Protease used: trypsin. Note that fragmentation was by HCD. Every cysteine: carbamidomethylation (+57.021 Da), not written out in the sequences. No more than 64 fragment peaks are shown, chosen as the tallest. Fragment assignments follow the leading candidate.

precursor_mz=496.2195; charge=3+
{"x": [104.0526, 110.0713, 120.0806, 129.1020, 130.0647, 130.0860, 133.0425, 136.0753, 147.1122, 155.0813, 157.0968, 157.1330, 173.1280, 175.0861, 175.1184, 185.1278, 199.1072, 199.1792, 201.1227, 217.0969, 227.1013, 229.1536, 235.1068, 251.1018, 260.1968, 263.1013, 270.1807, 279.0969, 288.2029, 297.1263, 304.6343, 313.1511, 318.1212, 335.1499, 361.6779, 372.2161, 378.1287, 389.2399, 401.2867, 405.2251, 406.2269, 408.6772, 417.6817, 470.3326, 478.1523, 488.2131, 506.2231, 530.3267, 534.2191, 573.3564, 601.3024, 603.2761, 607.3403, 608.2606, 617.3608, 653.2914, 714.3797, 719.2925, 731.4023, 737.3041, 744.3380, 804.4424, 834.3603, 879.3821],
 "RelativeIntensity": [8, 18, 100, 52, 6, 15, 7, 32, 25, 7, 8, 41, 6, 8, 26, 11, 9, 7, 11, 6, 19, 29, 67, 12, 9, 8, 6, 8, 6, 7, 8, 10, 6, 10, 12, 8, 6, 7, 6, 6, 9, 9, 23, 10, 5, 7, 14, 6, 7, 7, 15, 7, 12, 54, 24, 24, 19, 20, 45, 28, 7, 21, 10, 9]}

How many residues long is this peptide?
A total of 11 residues.

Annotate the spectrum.
175.1184	y1+ +R
335.1499	y2+ +C
608.2606	y4+ +LC
304.6343	y4++
737.3041	y5+ +E
834.3603	y6+ +P
417.6817	y6++
506.2231	b4+
653.2914	b5+ +F
879.3821	b7+ +PE
318.1212	y2-NH3+
478.1523	y3-NH3+
719.2925	y5-H2O+
408.6772	y6-H2O++
488.2131	b4-H2O+
378.1287	internal DDF
120.0806	immonium F
133.0425	immonium C(cam)

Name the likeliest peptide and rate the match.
{"FKDDFPELCCR": "99%"}

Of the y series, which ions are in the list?
y1, y2, y4, y5 and y6.

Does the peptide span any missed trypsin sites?
Yes, 1: after K2.

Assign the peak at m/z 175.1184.
The m/z 175.1184 peak is y1+, meaning the last residue (R), charge 1+.

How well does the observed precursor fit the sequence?
Calc. m/z 496.2200, error -0.9 ppm.